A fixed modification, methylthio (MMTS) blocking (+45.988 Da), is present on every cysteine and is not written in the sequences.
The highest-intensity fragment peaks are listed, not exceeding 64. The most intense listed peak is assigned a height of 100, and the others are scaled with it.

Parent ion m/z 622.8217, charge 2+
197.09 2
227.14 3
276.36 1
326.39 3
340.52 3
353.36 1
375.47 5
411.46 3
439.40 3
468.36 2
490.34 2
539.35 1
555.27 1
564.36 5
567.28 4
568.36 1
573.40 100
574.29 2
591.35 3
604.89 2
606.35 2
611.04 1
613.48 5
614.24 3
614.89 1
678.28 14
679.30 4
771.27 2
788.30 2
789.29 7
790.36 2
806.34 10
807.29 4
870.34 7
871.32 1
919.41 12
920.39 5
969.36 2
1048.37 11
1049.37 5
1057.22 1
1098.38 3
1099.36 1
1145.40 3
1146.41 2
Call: VPELQSTDVEK
Reliability: 99%
Modified residues: none
Monoisotopic mass: 1243.6296 Da
Bonds covered: 9 of 10
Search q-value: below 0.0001
Source protein: SP33.23 (A0A7S5HGA9)
Residues: 217-227
Protein's organism: Bemisia tabaci
Residues whose order the peaks leave open: T7-D8
Identified fragments:
* 573.40 = y10++
* 678.28 = y6
* 919.41 = y8
* 1048.37 = y9
* 806.34 = y7
* 789.29 = y7-NH3
* 870.34 = b8
* 1049.37 = y9 isotope
* 920.39 = y8 isotope
* 564.36 = y10-H2O++
* 807.29 = y7 isotope
* 567.28 = b5
* 679.30 = y6 isotope
* 439.40 = b4
* 1145.40 = y10
* 1098.38 = b10
* 591.35 = y5
* 969.36 = b9
* 788.30 = y7-H2O
* 790.36 = y7-NH3 isotope
* 1146.41 = y10 isotope
* 871.32 = b8 isotope
* 568.36 = b5 isotope
* 1099.36 = b10 isotope

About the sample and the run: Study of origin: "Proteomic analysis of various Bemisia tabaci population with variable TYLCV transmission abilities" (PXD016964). Sample species: Bemisia tabaci. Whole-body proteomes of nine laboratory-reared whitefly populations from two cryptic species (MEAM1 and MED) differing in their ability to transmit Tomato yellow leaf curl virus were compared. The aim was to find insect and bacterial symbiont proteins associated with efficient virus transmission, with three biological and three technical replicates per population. Sample conditions: material: whole adult insects; medium: cotton seedlings. The protein sample was treated with trypsin for digestion. The measurements were made on LTQ Orbitrap Velos. Fragments were measured at unit resolution, so match them within 0.5 m/z.